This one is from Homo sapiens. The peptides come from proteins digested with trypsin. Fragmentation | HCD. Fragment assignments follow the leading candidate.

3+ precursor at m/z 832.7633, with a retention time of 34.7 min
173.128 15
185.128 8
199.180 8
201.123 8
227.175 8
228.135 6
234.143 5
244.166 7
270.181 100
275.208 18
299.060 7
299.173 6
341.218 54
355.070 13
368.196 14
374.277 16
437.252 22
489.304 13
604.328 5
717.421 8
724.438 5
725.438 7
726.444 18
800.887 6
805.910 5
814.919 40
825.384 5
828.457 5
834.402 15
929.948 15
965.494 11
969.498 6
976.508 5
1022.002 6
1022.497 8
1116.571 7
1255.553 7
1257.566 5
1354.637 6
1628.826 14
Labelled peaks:
275.21  y(2)
374.28  y(3)
489.30  y(4)
604.33  y(5)
717.42  y(6)
969.50  y(8)
1116.57  y(9)
1628.83  y(14)
814.92  y(14)²⁺
1022.00  y(18)²⁺
270.18  b(2)
341.22  b(3)
805.91  y(14)-H2O²⁺
185.13  int(IA)
228.14  int(IN)
299.17  int(AIN)
1022.50  y(18)²⁺+i
Match: (+43.01)-LIAINANDPEASKFHDIDDVKK - 0.99
Molecular formula: C109H174N30O37
Precursor mass error: +1.0 ppm
Cleavages seen: 11 of 21
Protein: Inorganic pyrophosphatase 2, mitochondrial (PPA2, Q9H2U2)
Residues: 204-225